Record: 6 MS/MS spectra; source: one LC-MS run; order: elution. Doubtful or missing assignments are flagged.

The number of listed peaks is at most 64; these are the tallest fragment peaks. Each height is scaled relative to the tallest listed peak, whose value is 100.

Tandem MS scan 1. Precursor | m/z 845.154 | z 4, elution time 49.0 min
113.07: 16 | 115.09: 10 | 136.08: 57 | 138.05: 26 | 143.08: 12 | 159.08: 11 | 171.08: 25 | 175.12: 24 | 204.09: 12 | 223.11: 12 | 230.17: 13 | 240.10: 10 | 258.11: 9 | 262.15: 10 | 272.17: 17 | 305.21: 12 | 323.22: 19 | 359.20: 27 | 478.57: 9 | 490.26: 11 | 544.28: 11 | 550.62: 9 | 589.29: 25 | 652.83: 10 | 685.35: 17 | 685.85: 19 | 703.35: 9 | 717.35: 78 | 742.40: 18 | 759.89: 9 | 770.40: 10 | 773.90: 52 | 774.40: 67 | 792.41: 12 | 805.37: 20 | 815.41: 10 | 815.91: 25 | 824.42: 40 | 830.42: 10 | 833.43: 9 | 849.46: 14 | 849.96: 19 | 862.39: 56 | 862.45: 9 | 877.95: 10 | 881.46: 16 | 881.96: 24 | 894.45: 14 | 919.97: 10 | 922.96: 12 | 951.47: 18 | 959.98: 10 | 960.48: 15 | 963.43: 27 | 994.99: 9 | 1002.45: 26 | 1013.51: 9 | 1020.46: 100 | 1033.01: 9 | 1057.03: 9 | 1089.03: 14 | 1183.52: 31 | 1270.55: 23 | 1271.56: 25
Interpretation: (tmtpro)-M(ox)ELERPGGNEITRGGSTSYGTGSETESPR selected as M+2, favoured; alternatively (tmtpro)-MELERP(ox)GGNEITRGGSTSYGTGSETESPR selected as M+2, outside chance
Protein: Fibrinogen alpha chain (FGA, P02671); Position in protein: 259-287
Fragment annotation (best match): {"imm Y": 136.08, "internal GT": 159.08, "y1": 175.12, "y2": 272.17, "tag ion": 305.21, "y3": 359.20, "b5^2": 490.26, "y5": 589.29, "b9^2": 652.83, "b10^2": 717.35, "b11^2": 773.90, "b11^2 13C": 774.40, "y7": 805.37, "b12-18^2": 815.41, "b12-18^2 13C": 815.91, "b12^2": 824.42, "y8": 862.39, "y9": 963.43, "y10-18": 1002.45, "y10": 1020.46, "y11": 1183.52, "y12": 1270.55, "y12 13C": 1271.56}

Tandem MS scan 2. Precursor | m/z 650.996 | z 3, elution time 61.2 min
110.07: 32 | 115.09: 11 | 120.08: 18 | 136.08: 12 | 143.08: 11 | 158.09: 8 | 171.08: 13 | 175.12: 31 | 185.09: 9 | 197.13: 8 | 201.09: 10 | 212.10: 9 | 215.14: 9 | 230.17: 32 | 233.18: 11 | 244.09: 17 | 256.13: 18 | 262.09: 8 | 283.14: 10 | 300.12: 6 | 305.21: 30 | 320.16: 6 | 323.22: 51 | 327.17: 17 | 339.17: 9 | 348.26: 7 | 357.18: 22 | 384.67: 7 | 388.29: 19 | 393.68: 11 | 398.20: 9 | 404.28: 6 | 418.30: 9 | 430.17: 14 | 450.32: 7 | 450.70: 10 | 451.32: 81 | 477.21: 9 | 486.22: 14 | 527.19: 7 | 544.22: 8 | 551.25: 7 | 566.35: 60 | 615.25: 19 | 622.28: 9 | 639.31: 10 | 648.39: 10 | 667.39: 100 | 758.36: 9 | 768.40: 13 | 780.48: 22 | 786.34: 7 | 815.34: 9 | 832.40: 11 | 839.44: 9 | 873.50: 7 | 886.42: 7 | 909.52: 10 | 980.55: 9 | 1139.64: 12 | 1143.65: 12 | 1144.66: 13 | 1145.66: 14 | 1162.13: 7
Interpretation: QDLPNAM(ox)NAAEITDK(tmtpro), secure
Mods: oxidation on M7 and a TMTpro tag on K15; Stretches of unproven order: Q1-D2, P4-A6, N8-A9
Fragment annotation: {"b2": 244.09, "internal PNA": 283.14, "tag ion": 305.21, "b3-18": 339.17, "b3": 357.18, "internal PNAM(ox)": 430.17, "y1": 451.32, "internal PNAM(ox)N": 544.22, "y2": 566.35, "internal PNAM(ox)NA": 615.25, "b6-17": 622.28, "b6": 639.31, "y3": 667.39, "y4": 780.48, "b7": 786.34, "y5": 909.52, "y6": 980.55}

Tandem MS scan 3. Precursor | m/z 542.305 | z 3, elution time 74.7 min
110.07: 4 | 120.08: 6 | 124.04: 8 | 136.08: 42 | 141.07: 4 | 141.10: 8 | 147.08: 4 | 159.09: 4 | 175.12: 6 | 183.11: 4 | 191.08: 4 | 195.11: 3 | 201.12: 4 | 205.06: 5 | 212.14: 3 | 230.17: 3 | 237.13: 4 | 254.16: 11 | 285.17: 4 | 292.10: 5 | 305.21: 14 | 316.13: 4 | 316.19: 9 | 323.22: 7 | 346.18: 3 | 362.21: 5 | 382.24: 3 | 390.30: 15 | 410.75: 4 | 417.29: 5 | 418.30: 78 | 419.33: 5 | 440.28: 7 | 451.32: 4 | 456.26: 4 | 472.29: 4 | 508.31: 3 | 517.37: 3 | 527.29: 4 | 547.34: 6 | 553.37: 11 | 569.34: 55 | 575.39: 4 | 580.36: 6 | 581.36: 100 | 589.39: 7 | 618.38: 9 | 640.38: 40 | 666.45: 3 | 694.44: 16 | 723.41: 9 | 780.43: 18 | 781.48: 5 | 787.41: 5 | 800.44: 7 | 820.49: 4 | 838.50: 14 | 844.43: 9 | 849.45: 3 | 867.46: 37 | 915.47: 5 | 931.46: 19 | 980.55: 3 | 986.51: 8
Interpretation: (tmtpro)-IYISGM(ox)APRPSL, secure
Mods: a TMTpro tag on the N-terminus and oxidation on M6; Protein: Vitronectin (VTN, P04004); Position in protein: 354-365; Stretches of unproven order: P10-L12
Fragment annotation: {"imm Y": 136.08, "y2-18": 201.12, "internal GM(ox)": 205.06, "internal PR": 254.16, "y5^2": 285.17, "internal SGM(ox)": 292.10, "tag ion": 305.21, "y3": 316.19, "a1": 390.30, "b1": 418.30, "y4": 472.29, "a2": 553.37, "y5": 569.34, "b2": 581.36, "y6": 640.38, "a3": 666.45, "b3": 694.44, "y7-64": 723.41, "y8-64": 780.43, "b4": 781.48, "y7": 787.41, "b5-18": 820.49, "b5": 838.50, "y8": 844.43, "y9-64": 867.46, "y9": 931.46, "y10-64": 980.55}

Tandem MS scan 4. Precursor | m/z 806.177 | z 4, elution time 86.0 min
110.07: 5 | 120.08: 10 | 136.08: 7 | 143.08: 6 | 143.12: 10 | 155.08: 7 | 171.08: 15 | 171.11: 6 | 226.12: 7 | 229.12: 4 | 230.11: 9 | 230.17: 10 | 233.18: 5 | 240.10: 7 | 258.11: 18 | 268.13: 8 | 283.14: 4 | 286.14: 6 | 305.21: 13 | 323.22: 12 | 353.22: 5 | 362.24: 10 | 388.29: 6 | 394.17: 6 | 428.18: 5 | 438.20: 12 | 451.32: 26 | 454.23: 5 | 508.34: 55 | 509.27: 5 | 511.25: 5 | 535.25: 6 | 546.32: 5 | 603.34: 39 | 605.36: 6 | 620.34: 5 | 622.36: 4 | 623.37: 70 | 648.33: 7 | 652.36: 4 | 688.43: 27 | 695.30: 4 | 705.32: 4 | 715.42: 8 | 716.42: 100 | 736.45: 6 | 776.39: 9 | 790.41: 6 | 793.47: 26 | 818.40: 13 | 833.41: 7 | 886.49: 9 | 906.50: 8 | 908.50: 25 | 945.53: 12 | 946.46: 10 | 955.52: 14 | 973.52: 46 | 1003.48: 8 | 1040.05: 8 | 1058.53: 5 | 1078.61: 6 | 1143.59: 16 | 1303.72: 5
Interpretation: (tmtpro)-GPSGLP(ox)GSP(ox)GPP(ox)GPP(ox)GIQGPAGLDGLDGK(tmtpro), favoured
Fragment annotation: {"internal P(ox)G-28": 143.08, "internal GL-28": 143.12, "internal GP": 155.08, "internal P(ox)G": 171.08, "internal GL": 171.11, "internal GPA": 226.12, "internal LD": 229.12, "internal P(ox)GS-18": 240.10, "internal P(ox)GS": 258.11, "internal P(ox)GP": 268.13, "internal QGP": 283.14, "internal GLD": 286.14, "tag ion": 305.21, "b1": 362.24, "internal P(ox)GSP(ox)G": 428.18, "internal P(ox)GPP(ox)G": 438.20, "y1": 451.32, "internal PAGLD": 454.23, "y2": 508.34, "internal PP(ox)GIQ": 509.27, "internal PAGLDG": 511.25, "internal P(ox)GPP(ox)GP": 535.25, "b3": 546.32, "b4": 603.34, "y3-18": 605.36, "y3": 623.37, "y11^2": 652.36, "a5": 688.43, "b5": 716.42, "y4": 736.45, "y5": 793.47, "b7": 886.49, "y16^2": 906.50, "y6": 908.50, "a8": 945.53, "b8-18": 955.52, "b8": 973.52, "y19^2": 1040.05, "y8": 1078.61, "b10": 1143.59, "y11": 1303.72}

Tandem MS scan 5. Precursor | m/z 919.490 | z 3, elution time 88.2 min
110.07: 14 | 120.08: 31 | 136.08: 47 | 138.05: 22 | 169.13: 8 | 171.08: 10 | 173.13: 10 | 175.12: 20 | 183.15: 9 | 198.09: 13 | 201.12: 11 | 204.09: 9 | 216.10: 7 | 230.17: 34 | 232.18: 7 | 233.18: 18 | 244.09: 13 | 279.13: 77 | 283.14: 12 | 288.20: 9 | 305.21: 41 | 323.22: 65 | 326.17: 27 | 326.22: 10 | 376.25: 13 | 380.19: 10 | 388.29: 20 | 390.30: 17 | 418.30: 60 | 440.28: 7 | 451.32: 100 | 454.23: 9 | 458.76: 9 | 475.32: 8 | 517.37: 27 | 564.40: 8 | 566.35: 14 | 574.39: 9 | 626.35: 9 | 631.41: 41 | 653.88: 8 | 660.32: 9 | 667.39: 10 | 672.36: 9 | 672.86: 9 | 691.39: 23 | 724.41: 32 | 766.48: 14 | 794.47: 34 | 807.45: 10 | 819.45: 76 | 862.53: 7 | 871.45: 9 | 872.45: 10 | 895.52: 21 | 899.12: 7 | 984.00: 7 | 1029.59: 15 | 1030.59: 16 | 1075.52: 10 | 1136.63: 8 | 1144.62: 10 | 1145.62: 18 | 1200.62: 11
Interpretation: (tmtpro)-LGTDQPLDQATISLQM(ox)GTN(deam)K(tmtpro), secure
Mods: a TMTpro tag on the N-terminus, oxidation on M16, deamidation on N19 and a TMTpro tag on K20; Protein: Calponin-1 (CNN1, P51911); Position in protein: 193-212; Stretches of unproven order: T3-D4, P6-L7, Q9-Q15
Fragment annotation: {"tag ion": 305.21, "internal PLD": 326.17, "a1": 390.30, "b1": 418.30, "y1": 451.32, "internal DQPL": 454.23, "b2": 475.32, "y2": 566.35, "y3": 667.39, "b4": 691.39, "y4": 724.41, "y5-64": 807.45, "b5": 819.45, "y5": 871.45, "y5 13C": 872.45, "b7": 1029.59, "b7 13C": 1030.59, "b8": 1144.62}

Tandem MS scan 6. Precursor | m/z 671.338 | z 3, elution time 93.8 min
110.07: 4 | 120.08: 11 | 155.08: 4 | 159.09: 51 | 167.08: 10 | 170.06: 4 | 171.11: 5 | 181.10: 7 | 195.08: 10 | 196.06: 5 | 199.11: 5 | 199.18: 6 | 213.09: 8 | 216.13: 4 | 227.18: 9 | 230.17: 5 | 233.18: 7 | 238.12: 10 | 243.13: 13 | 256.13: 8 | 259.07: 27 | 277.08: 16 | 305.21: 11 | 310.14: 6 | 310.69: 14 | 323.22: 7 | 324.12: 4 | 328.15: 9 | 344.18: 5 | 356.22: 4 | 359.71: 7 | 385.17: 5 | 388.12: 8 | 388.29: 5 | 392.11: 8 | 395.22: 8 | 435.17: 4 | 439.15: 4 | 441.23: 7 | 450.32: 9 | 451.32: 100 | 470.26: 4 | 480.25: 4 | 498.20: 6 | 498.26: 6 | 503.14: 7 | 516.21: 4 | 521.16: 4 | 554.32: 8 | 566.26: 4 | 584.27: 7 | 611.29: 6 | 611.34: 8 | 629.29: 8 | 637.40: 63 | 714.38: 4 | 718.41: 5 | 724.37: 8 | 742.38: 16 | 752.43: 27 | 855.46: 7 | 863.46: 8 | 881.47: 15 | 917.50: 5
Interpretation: MGPTELLIEM(ox)EDWK(tmtpro), secure
Mods: oxidation on M10 and a TMTpro tag on K14; Protein: Fibrinogen beta chain (FGB, P02675); Position in protein: 335-348; Stretches of unproven order: M1-E5, E9-M10
Fragment annotation: {"internal GP": 155.08, "imm W": 159.09, "internal PT-28": 171.11, "internal PT-18": 181.10, "internal PT": 199.11, "internal LL-28": 199.18, "internal LL": 227.18, "internal GPT-18": 238.12, "internal EL": 243.13, "internal GPT": 256.13, "internal EM(ox)-18": 259.07, "internal EM(ox)": 277.08, "tag ion": 305.21, "internal PTE-18": 310.14, "y2-17^2": 310.69, "internal PTE": 328.15, "internal TEL": 344.18, "internal ELL": 356.22, "internal GPTE": 385.17, "internal M(ox)ED": 392.11, "y4^2": 441.23, "y1": 451.32, "b5-18": 498.20, "b5": 516.21, "internal EM(ox)ED": 521.16, "internal PTELL": 554.32, "b6-18": 611.29, "b6": 629.29, "y2": 637.40, "a7": 714.38, "b7-18": 724.37, "b7": 742.38, "y3": 752.43, "b8": 855.46, "y4-18": 863.46, "y4": 881.47}

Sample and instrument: Source species: Homo sapiens. The digesting enzyme was trypsin. Instrument: Orbitrap Exploris 480, HCD.